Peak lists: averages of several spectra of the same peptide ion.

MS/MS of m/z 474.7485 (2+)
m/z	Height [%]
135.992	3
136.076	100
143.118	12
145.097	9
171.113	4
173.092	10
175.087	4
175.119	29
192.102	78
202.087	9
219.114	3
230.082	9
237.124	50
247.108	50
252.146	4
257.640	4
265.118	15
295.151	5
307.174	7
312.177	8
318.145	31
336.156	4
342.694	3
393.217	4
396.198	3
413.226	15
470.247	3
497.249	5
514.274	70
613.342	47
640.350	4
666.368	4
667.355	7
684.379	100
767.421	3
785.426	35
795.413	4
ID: YTAVTTHR
Est. probability: 0.99
Close rivals: none close
Formula: C41H65N13O13
Theoretical neutral mass: 947.4825 Da
Species: Escherichia coli
Annotation: 136.076 is imm. Y; 684.379 is y6; 514.274 is y4; 237.124 is a2; 247.108 is b2-H2O; 613.342 is y5; 785.426 is y7; 318.145 is b3-H2O; 175.119 is y1; 265.118 is b2; 413.226 is y3; 143.118 is int(AV-CO); 173.092 is int(TA); 145.097 is int(TA-CO); 312.177 is y2; 667.355 is y6-NH3; 307.174 is y5(2+); 295.151 is y2-NH3; 497.249 is y4-NH3; 336.156 is b3; 666.368 is y6-H2O; 393.217 is y7(2+); 257.640 is y4(2+); 171.113 is int(AV); 396.198 is y3-NH3; 342.694 is y6(2+); 767.421 is y7-H2O

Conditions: The sample was taken from Escherichia coli. Fragmentation technique: HCD.